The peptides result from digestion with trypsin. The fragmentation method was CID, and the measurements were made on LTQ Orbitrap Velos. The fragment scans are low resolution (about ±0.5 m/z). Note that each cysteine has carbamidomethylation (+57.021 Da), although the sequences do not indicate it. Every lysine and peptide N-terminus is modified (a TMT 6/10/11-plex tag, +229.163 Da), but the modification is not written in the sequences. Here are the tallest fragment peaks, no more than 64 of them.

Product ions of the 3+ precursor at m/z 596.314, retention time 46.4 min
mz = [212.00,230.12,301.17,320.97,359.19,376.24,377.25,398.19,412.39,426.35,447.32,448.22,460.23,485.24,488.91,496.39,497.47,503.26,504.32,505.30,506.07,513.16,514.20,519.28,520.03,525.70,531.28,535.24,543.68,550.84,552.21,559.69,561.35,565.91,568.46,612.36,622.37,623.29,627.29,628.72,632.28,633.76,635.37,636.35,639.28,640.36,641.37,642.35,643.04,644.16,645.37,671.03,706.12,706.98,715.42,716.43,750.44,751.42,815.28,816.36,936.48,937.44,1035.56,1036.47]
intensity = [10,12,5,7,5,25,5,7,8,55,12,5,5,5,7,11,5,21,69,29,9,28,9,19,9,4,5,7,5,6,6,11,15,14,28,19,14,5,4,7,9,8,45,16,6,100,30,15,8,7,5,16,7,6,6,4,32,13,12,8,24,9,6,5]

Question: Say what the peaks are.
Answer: y(1) +K = 376.24; y(2) +A = 447.32; y(3) +G = 504.32; y(4) +M = 635.37; y(5) +D = 750.44; y(6) +W = 936.48; y(7)²⁺ +N = 525.70; y(9)²⁺ +HP = 643.04; y(11)³⁺ +TT = 496.39; b(1) +A = 301.17; b(3) +TT = 503.26; b(4) +H = 640.36; b(6)²⁺ +PN = 426.35; b(7)²⁺ +W = 519.28; b(10)²⁺ +DMG = 671.03; b(3)-H2O = 485.24; b(4)-H2O = 622.37; a(4) = 612.36; y(1) M+1 = 377.25; y(2) M+1 = 448.22; y(3) M+1 = 505.30; b(4)-H2O M+1 = 623.29; y(4) M+1 = 636.35; b(4) M+1 = 641.37; y(5) M+1 = 751.42; y(6) M+1 = 937.44

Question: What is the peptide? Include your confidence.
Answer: {"ATTHPNWDMGAK": "almost certain"}

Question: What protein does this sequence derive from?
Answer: 1-deoxy-D-xylulose 5-phosphate reductoisomerase, apicoplastic (PECAL_2P03710, A0A8J2SA06), residues 281 to 292 (other genes whose proteins hold it: 1).

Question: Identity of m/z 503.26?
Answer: You are looking at b(3) at m/z 503.26, which corresponds to the first 3 residues (ATT), charge 1+.